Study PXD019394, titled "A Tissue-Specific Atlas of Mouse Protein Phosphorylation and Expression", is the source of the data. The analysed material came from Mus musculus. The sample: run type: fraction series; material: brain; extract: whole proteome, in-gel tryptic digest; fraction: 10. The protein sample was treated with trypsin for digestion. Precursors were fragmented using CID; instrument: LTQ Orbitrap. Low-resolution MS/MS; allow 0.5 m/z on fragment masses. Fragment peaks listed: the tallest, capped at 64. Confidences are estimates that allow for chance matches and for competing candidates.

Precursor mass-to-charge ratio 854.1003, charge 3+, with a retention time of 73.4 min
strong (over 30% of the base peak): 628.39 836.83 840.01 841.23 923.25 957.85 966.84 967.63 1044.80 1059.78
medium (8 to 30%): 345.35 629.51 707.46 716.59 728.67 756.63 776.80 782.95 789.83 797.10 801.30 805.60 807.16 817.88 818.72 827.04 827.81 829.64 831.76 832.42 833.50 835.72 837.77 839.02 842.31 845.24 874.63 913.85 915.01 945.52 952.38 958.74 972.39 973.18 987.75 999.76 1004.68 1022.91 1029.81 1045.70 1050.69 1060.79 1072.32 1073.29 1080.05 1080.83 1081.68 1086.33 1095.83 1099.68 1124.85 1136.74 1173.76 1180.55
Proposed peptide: AAEVAWPYTESPQALASAAQTAGLR picked at isotope +1
Match confidence: low, 60%
Not ruled out: AAEVAWPYTESPQ[Deamidated]ALASAAQTAGLR [very low, 5%]
The extra dalton could be deamidation or an isotope peak.
Observed mass: 2559.279 Da (M+1 peak)
Explained peaks for the leading candidate: 345.35 (y(3)), 628.39 (b(6)), 836.83 (y(17) 2+), 874.63 (y(9)), 945.52 (y(10)), 957.85 (b(19) 2+), 966.84 (y(19) 2+), 1059.78 (y(20) 2+), 1136.74 (b(23) 2+)